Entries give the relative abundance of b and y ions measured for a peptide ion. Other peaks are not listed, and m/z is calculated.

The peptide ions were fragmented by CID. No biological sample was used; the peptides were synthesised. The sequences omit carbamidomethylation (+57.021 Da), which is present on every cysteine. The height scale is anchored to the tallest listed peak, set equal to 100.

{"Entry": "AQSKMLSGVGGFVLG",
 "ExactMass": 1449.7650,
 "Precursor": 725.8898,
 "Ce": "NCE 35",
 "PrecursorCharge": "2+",
 "mz_array": [287.135, 288.192, 402.208, 415.230, 435.260, 451.742, 480.253, 492.282, 546.270, 549.303, 582.298, 626.342, 631.832, 648.372, 659.354, 688.374, 690.371, 705.393, 746.387, 792.425, 803.408, 902.476, 905.509, 959.498, 1016.519, 1036.550, 1163.588, 1164.645, 1262.656],
 "intensity_array": [2, 4, 11, 4, 2, 2, 5, 2, 6, 31, 15, 4, 82, 8, 36, 49, 8, 21, 18, 25, 5, 100, 9, 7, 5, 4, 14, 10, 17],
 "ion": ["b3", "y3", "b8²⁺", "b4", "y4", "b9²⁺", "b10²⁺", "y5", "b5", "y6", "b12²⁺", "y13²⁺", "b13²⁺", "y7", "b6", "b14²⁺", "y14²⁺", "y8", "b7", "y9", "b8", "b9", "y10", "b10", "b11", "y11", "b12", "y12", "b13"]}

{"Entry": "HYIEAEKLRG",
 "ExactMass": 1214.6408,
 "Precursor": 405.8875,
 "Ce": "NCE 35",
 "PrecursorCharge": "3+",
 "mz_array": [173.116, 207.610, 232.140, 237.163, 272.132, 301.130, 301.685, 307.650, 337.203, 345.224, 372.172, 401.725, 414.214, 436.219, 458.267, 473.319, 492.761, 539.798, 543.256, 602.362, 614.293, 673.399, 743.336, 802.442],
 "intensity_array": [12, 1, 8, 12, 3, 33, 7, 4, 100, 59, 12, 3, 13, 3, 58, 51, 4, 88, 49, 8, 17, 11, 11, 8],
 "ion": ["y3²⁺", "b3²⁺", "y2", "y4²⁺", "b4²⁺", "b2", "y5²⁺", "b5²⁺", "y6²⁺", "y3", "b6²⁺", "y7²⁺", "b3", "b7²⁺", "y8²⁺", "y4", "b8²⁺", "y9²⁺", "b4", "y5", "b5", "y6", "b6", "y7"]}

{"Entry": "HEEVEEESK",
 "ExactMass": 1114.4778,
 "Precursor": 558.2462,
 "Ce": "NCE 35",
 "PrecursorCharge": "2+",
 "mz_array": [234.145, 248.114, 267.109, 312.635, 360.674, 363.187, 377.156, 396.151, 425.195, 441.677, 485.193, 489.717, 492.230, 495.220, 621.273, 624.262, 720.341, 753.305, 849.384, 882.348, 969.380, 978.426],
 "intensity_array": [48, 3, 47, 3, 3, 16, 4, 16, 8, 7, 14, 5, 34, 32, 16, 25, 34, 29, 93, 100, 21, 84],
 "ion": ["y2", "b4²⁺", "b2", "b5²⁺", "y6²⁺", "y3", "b6²⁺", "b3", "y7²⁺", "b7²⁺", "b8²⁺", "y8²⁺", "y4", "b4", "y5", "b5", "y6", "b6", "y7", "b7", "b8", "y8"]}

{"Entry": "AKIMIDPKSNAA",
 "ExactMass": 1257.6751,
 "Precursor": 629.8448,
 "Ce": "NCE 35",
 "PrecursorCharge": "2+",
 "mz_array": [200.139, 313.223, 385.217, 408.217, 444.264, 449.265, 473.737, 490.262, 492.781, 530.279, 549.802, 557.348, 585.321, 587.315, 594.326, 672.375, 702.342, 769.428, 815.426, 897.523, 946.466, 1059.550, 1098.598],
 "intensity_array": [8, 9, 2, 2, 16, 2, 3, 3, 1, 3, 9, 28, 13, 100, 17, 59, 22, 1, 23, 5, 38, 36, 1],
 "ion": ["b2", "b3", "b7²⁺", "y8²⁺", "b4", "b8²⁺", "y9²⁺", "y5", "b9²⁺", "y10²⁺", "b10²⁺", "b5", "b11²⁺", "y6", "y11²⁺", "b6", "y7", "b7", "y8", "b8", "y9", "y10", "b10"]}

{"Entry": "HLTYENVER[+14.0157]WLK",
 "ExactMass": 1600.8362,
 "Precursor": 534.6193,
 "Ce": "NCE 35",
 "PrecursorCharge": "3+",
 "mz_array": [223.642, 251.150, 258.134, 260.197, 308.700, 322.656, 352.198, 373.221, 379.677, 422.756, 429.211, 446.276, 479.777, 493.733, 515.261, 544.298, 578.791, 616.393, 625.830, 644.304, 671.831, 676.354, 728.373, 732.896, 745.436, 758.347, 844.504, 857.415, 958.547, 986.458, 1087.589],
 "intensity_array": [1, 27, 2, 2, 8, 2, 2, 2, 1, 3, 1, 4, 19, 1, 10, 3, 11, 7, 14, 8, 28, 100, 21, 50, 13, 10, 3, 1, 3, 3, 1],
 "ion": ["y3²⁺", "b2", "b4²⁺", "y2", "y4²⁺", "b5²⁺", "b3", "y5²⁺", "b6²⁺", "y6²⁺", "b7²⁺", "y3", "y7²⁺", "b8²⁺", "b4", "y8²⁺", "b9²⁺", "y4", "y9²⁺", "b5", "b10²⁺", "y10²⁺", "b11²⁺", "y11²⁺", "y5", "b6", "y6", "b7", "y7", "b8", "y8"]}

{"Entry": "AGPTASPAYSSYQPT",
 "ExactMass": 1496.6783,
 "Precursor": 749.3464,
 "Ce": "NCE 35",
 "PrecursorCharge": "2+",
 "mz_array": [217.118, 327.166, 345.177, 398.203, 485.235, 508.240, 582.288, 595.272, 653.325, 682.304, 816.389, 845.368, 903.421, 990.453, 1013.457, 1100.490, 1153.516, 1171.527, 1281.575],
 "intensity_array": [11, 4, 2, 11, 17, 3, 2, 9, 16, 44, 31, 9, 15, 2, 30, 15, 12, 3, 100],
 "ion": ["y2", "b4", "y3", "b5", "b6", "y4", "b7", "y5", "b8", "y6", "b9", "y7", "b10", "b11", "y9", "y10", "b12", "y11", "b13"]}

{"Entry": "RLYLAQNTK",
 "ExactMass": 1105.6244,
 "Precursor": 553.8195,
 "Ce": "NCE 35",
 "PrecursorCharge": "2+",
 "mz_array": [248.160, 270.192, 281.153, 309.192, 362.203, 373.221, 430.243, 433.256, 480.767, 490.262, 546.340, 561.299, 617.377, 674.383, 745.436, 837.446, 859.478, 950.531, 960.526],
 "intensity_array": [24, 4, 2, 7, 26, 4, 7, 20, 37, 9, 57, 11, 70, 11, 100, 11, 69, 13, 50],
 "ion": ["y2", "b2", "y5²⁺", "b5²⁺", "y3", "b6²⁺", "b7²⁺", "b3", "b8²⁺", "y4", "b4", "y5", "b5", "y6", "b6", "y7", "b7", "y8", "b8"]}

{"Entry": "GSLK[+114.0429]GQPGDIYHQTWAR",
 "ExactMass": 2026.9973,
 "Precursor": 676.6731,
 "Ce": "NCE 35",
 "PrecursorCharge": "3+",
 "mz_array": [246.156, 258.145, 391.711, 399.704, 432.235, 477.736, 481.236, 500.283, 533.283, 534.278, 537.778, 557.304, 595.291, 615.809, 623.802, 661.342, 684.339, 685.363, 736.357, 748.368, 764.868, 782.416, 798.401, 798.892, 839.437, 885.937, 891.932, 927.450, 942.479, 954.464, 961.464, 985.995, 1067.548, 1074.548, 1343.649],
 "intensity_array": [2, 1, 1, 7, 4, 1, 5, 22, 10, 3, 23, 11, 10, 2, 11, 23, 2, 7, 5, 4, 100, 2, 19, 7, 2, 32, 2, 2, 3, 4, 12, 1, 2, 3, 2],
 "ion": ["y2", "b3", "b7²⁺", "y6²⁺", "y3", "b9²⁺", "y7²⁺", "b4", "y4", "b10²⁺", "y8²⁺", "b5", "y9²⁺", "b11²⁺", "y10²⁺", "y5", "b12²⁺", "b6", "y12²⁺", "b13²⁺", "y13²⁺", "b7", "y6", "b14²⁺", "b8", "y14²⁺", "b15²⁺", "b16²⁺", "y15²⁺", "b9", "y7", "y16²⁺", "b10", "y8", "y11"]}

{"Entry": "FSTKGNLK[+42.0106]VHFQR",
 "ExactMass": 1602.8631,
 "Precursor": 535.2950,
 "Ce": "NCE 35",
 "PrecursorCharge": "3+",
 "mz_array": [175.119, 232.629, 235.108, 261.140, 294.156, 303.178, 318.161, 336.155, 343.690, 428.743, 450.246, 459.756, 464.250, 485.285, 509.290, 521.272, 542.307, 570.817, 577.819, 587.305, 635.315, 651.354, 685.389, 686.373, 715.383, 728.905, 748.399, 856.479, 918.504, 969.563, 1017.573, 1140.627],
 "intensity_array": [5, 1, 6, 3, 24, 11, 11, 3, 12, 15, 53, 14, 9, 17, 93, 10, 4, 100, 14, 58, 55, 10, 61, 51, 18, 29, 5, 9, 8, 2, 8, 2],
 "ion": ["y1", "b4²⁺", "b2", "b5²⁺", "y4²⁺", "y2", "b6²⁺", "b3", "y5²⁺", "y6²⁺", "y3", "b8²⁺", "b4", "y7²⁺", "b9²⁺", "b5", "y8²⁺", "y9²⁺", "b10²⁺", "y4", "b6", "b11²⁺", "y11²⁺", "y5", "b12²⁺", "y12²⁺", "b7", "y6", "b8", "y7", "b9", "y9"]}